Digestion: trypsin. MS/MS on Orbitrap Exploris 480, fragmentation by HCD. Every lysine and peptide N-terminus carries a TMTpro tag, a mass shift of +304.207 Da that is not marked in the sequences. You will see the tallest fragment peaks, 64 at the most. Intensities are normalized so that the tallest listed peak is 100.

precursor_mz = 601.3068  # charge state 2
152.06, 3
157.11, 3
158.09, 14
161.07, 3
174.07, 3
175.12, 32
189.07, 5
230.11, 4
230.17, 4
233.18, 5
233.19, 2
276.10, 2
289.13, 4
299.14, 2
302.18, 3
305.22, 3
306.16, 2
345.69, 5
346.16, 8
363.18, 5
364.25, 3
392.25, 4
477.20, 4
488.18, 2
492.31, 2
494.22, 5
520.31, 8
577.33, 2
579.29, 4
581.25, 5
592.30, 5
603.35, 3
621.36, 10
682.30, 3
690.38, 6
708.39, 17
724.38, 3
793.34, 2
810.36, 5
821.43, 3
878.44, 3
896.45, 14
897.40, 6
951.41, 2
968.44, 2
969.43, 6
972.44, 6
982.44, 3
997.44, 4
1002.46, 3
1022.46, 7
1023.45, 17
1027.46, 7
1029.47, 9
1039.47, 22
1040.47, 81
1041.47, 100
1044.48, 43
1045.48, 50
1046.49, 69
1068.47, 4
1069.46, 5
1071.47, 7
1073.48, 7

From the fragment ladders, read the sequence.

The precursor at m/z 601.3068, charge 2+, has a neutral mass of 1200.599 Da.

y ladder as read from the C-terminus, with water plus a proton (19.018) as the base:
y1 175.12: +156.10 = R
y2 306.16: +131.04 = M
y3 363.18: +57.02 = G
y4 494.22: +131.04 = M
y5 581.25: +87.03 = S
y6 682.30: +101.05 = T
y7 810.36: +128.06 = Q
Gap from the last y ion to MH+: 391.25 = S with the terminal +304.21

Stepping through the b ions from the N-terminus, beginning from a proton (1.007):
b1 392.25: +391.24 = S with the terminal +304.21
b2 520.31: +128.06 = Q
b3 621.36: +101.05 = T
b4 708.39: +87.03 = S
b6 896.45: +188.06 = a mass that would fit G + M, or S + T
The last b ion falls 287.15 short of MH+ minus water, which corresponds to a mass that would fit M + R, or T + W

The spectrum is assigned to SQTSMGMR, calculated mass 1200.592 Da.

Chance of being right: 99%
Peak annotations: 157.11 -> y1-H2O; 158.09 -> y1-NH3; 175.12 -> y1; 276.10 -> SMG internal; 289.13 -> y2-NH3; 305.22 -> intact tag; 306.16 -> y2; 346.16 -> y3-NH3; 363.18 -> y3; 364.25 -> a1; 392.25 -> b1; 477.20 -> y4-NH3; 492.31 -> a2; 494.22 -> y4; 520.31 -> b2; 581.25 -> y5; 592.30 -> prec-H2O^2; 603.35 -> b3-H2O; 621.36 -> b3; 682.30 -> y6; 690.38 -> b4-H2O; 708.39 -> b4; 793.34 -> y7-NH3; 810.36 -> y7; 878.44 -> b6-H2O; 896.45 -> b6